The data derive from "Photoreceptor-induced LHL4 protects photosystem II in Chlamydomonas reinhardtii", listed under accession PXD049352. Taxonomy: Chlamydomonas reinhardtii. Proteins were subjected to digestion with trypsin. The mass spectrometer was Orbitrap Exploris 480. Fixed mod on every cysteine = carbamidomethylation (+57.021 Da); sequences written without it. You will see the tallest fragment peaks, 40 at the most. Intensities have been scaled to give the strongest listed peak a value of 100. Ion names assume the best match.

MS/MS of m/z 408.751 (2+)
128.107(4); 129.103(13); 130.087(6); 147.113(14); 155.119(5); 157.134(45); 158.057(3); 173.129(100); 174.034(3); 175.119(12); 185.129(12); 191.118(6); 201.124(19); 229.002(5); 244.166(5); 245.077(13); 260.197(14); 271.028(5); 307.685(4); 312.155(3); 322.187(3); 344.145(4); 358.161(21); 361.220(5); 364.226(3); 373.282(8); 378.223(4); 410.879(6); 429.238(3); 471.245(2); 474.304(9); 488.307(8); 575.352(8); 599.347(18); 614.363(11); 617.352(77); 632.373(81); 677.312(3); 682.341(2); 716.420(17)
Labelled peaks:
157.134: a2
175.119: y1
185.129: b2
307.685: y6-H2O 2+
361.220: y3
364.226: y7-H2O 2+
474.304: y4
575.352: y5
614.363: y6-H2O
632.373: y6
Candidate: ALGTLSVR - 0.99
Mods: none | Monoisotopic mass: 815.4865 Da | Matched intensity: 32% | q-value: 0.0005 | Protein: Photolyase/cryptochrome alpha/beta domain-containing protein (CHLRE_13g586350v5, A0A2K3D0R8) | Protein's organism: Chlamydomonas reinhardtii | Neutral mass: 815.487 Da